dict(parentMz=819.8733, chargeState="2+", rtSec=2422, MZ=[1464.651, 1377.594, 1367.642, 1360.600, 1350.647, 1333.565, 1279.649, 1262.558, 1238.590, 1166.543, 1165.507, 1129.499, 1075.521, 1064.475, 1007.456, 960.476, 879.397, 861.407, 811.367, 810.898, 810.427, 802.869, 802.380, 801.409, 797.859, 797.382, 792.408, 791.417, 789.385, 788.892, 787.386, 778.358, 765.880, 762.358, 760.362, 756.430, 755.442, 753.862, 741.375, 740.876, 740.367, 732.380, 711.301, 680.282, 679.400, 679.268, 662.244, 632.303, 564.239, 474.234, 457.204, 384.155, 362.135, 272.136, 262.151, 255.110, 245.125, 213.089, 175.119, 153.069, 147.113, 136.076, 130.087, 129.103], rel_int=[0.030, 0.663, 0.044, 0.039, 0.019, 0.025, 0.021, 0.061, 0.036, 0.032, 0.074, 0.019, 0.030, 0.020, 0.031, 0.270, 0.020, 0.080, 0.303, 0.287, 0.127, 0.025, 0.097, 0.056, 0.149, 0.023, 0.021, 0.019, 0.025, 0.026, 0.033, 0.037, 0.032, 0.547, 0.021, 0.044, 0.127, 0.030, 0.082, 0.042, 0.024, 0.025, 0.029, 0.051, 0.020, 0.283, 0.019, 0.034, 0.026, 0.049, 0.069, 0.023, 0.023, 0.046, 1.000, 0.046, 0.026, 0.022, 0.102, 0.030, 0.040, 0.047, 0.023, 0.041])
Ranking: {"DREYDVTQGTPDSR": "99%"}
PTMs: none; Molecular formula: C66H103N21O28; Calculated mass: 1637.7281 Da; Mass error: +2.4 ppm; Explained intensity: 69%; Cleavages seen: 12 of 13; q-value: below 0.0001; Observed mass: 1637.732 Da
Annotated peaks: 175.119 -> y1, 262.151 -> y2, 474.234 -> y4, 632.303 -> y6, 760.362 -> y7, 861.407 -> y8, 960.476 -> y9, 1075.521 -> y10, 762.358 -> y13 2+, 272.136 -> b2, 564.239 -> b4, 679.268 -> b5, 879.397 -> b7, 1007.456 -> b8, 1064.475 -> b9, 1165.507 -> b10, 1262.558 -> b11, 1377.594 -> b12, 1464.651 -> b13, 245.125 -> y2-NH3, 457.204 -> y4-NH3, 255.110 -> b2-NH3, 384.155 -> b3-NH3, 662.244 -> b5-NH3, 680.282 -> b12-H2O 2+, 811.367 -> precursor-NH3 2+, 213.089 -> internal PD, 136.076 -> imm Y

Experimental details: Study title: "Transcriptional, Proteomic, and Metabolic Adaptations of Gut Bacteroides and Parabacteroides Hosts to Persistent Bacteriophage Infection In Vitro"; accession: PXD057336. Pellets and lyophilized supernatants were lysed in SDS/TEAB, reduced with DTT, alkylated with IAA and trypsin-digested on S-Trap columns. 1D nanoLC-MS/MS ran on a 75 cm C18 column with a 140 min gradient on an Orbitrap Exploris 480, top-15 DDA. The peptides result from digestion with trypsin. Fragmentation: HCD; instrument: Orbitrap Exploris 480.